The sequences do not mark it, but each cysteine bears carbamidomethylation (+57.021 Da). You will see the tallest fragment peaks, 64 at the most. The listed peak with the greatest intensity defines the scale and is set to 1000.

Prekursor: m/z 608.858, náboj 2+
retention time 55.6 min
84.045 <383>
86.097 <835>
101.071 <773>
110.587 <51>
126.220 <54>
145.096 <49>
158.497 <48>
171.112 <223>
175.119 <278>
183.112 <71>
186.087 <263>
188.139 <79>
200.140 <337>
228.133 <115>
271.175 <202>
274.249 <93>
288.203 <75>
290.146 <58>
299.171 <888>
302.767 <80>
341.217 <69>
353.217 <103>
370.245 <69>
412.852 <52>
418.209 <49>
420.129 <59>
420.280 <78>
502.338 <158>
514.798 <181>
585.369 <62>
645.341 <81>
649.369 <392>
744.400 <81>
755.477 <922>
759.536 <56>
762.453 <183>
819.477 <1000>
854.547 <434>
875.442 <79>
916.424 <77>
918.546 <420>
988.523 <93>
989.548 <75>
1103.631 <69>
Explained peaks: 84.045 (immonium Q-NH3), 86.097 (immonium L/I), 101.071 (immonium Q), 171.112 (b(2)), 175.119 (y(1)), 186.087 (int. GQ), 271.175 (a(3)), 288.203 (y(2)), 299.171 (b(3)), 502.338 (y(4)), 514.798 (y(9)-H2O++), 585.369 (y(5)-CH4SO), 649.369 (y(5)), 755.477 (y(7)-CH4SO), 762.453 (y(6)), 819.477 (y(7)), 854.547 (y(8)-CH4SO), 918.546 (y(8)), 1103.631 (y(10))
Peptide call: LGQVGIM[Oxidation]TIIR
Reliability: 99%
Molecular formula: C53H97N15O15S | Explained intensity: 79% | Backbone bonds with an ion: 9 of 10 | Residues whose order the peaks leave open: T8-I9
Looks chimeric with: NILMVANEVGR/2 at m/z 608.33, with 228.133 (b(2)), 341.217 (b(3)), 744.400 (y(7)), 875.442 (y(8)), 988.523 (y(9))

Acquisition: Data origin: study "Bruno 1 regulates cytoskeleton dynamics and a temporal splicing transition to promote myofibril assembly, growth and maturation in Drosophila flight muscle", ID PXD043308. The specimen is from Drosophila melanogaster. Experimental condition: material: flight muscle. The enzyme used for digestion was trypsin. Spectra from Q Exactive HF, fragmentation method HCD.